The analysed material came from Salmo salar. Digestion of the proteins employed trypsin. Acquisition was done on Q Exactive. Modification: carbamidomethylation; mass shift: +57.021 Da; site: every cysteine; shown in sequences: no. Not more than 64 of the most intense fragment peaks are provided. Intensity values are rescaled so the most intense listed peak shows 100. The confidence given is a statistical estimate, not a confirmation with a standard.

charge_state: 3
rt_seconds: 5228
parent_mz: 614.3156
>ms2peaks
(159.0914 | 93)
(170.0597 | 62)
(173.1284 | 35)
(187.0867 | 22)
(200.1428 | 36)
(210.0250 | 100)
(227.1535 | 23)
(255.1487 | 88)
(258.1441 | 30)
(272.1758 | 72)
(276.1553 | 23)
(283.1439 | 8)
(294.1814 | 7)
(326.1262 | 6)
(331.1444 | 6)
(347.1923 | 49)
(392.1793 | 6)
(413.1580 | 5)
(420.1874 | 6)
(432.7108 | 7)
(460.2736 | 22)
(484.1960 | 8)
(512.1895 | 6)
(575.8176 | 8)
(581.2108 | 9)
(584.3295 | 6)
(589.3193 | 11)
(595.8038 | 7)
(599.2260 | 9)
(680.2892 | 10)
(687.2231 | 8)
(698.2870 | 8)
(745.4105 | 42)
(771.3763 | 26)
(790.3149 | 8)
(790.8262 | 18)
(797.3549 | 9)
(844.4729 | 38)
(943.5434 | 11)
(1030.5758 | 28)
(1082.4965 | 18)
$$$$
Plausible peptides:
  WLADMGHSVVGVEIAEK: 99%
Modifications: none
Calculated mass: 1839.9189 Da
Precursor error: +3.3 ppm
Explained intensity: 47%
Backbone bonds with an ion: 10 of 16
Species: Salmo salar
Neutral mass: 1839.925 Da
Peaks accounted for:
mz,ion
159.0914,Imm-W
258.1441,y2-H2O
272.1758,a2
276.1553,y2
326.1262,internal MGH
347.1923,y3
413.1580,internal MGHS
460.2736,y4
575.8176,y11-NH3^2
584.3295,y11^2
589.3193,y5
745.4105,y7
771.3763,y15^2
844.4729,y8
943.5434,y9
1030.5758,y10